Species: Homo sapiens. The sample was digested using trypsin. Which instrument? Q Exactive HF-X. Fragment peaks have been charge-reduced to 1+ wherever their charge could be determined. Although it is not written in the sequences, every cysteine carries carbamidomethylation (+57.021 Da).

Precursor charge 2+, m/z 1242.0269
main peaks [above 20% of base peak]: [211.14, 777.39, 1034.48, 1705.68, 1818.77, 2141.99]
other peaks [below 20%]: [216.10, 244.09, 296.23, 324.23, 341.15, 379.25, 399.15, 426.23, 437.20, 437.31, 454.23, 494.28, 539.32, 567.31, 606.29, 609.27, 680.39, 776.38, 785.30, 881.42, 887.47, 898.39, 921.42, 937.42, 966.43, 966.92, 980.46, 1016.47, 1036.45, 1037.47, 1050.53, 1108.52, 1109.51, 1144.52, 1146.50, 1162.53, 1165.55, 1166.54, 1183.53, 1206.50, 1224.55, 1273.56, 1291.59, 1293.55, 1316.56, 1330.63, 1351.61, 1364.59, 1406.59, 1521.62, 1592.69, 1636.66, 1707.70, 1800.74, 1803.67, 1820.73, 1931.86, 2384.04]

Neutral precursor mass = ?
Neutral mass: 2482.039 Da; formula: (m/z − 1.00728) × 2.

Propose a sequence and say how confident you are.
NEPIIIS(+79.97)DDDEQPCPGEDVEK(+4.03)
Reliability: near certain, 99%

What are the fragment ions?
m/z 379.25: y3+ +VEK(+4.03)
m/z 494.28: y4+ +D
m/z 777.39: y7+ +PGE
m/z 937.42: y8+ +C
m/z 1034.48: y9+ +P
m/z 1162.53: y10+ +Q
m/z 1291.59: y11+ +E
m/z 1636.66: y14+ +DDD
m/z 1803.67: y15+ +S(+79.97)
m/z 244.09: b2+ +NE
m/z 341.15: b3+ +P
m/z 454.23: b4+ +I
m/z 567.31: b5+ +I
m/z 606.29: y5-NH3+
m/z 1016.47: y9-H2O+
m/z 1144.52: y10-H2O+
m/z 1273.56: y11-H2O+
m/z 1705.68: y15-H3PO4+
m/z 1818.77: y16-H3PO4+
m/z 1931.86: y17-H3PO4+
m/z 966.43: y17-H3PO4++
m/z 2141.99: y19-H3PO4+
m/z 437.20: b4-NH3+
m/z 1351.61: b12-H3PO4+
m/z 216.10: a2+
m/z 426.23: a4+
m/z 539.32: a5+
m/z 211.14: int PI
m/z 324.23: int PII
m/z 399.15: int PGED
m/z 437.31: int PIII

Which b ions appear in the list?
b2, b3, b4 and b5.

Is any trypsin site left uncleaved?
No, none.

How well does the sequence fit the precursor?
We calculate m/z 1242.0271, so the error is -0.2 ppm.

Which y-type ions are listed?
y3, y4, y7, y8, y9, y10, y11, y14 and y15.